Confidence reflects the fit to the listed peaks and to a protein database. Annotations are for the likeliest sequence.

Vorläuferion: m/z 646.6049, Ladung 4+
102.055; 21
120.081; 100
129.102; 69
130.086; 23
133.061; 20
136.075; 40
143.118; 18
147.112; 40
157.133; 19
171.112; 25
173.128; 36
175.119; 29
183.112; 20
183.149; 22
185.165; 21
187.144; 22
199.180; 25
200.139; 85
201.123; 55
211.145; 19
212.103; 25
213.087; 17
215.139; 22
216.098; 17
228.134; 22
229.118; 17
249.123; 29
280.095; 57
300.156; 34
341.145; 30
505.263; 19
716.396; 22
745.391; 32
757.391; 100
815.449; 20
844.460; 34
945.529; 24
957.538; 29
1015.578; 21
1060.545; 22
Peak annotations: [(147.112, "y1 +K"), (945.529, "y8"), (1060.545, "y9 +D"), (757.391, "y13++"), (505.263, "y13+++"), (745.391, "b7"), (844.460, "b8 +V"), (957.538, "b9 +L"), (129.102, "y1-H2O"), (130.086, "y1-NH3"), (300.156, "int(GLQ[Deamidated])"), (341.145, "int(PNE)"), (102.055, "immonium E")]
Rank 1: GKDLSMIVLLPNEIDGLQ[Deamidated]KLEEK
Conf.: medium, 80%

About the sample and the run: Sampled organism(s): Homo sapiens. The sample: material: dental calculus; extract: EDTA demineralization, FASP tryptic digest. Protease for the digest: trypsin. The data come from Q Exactive HF.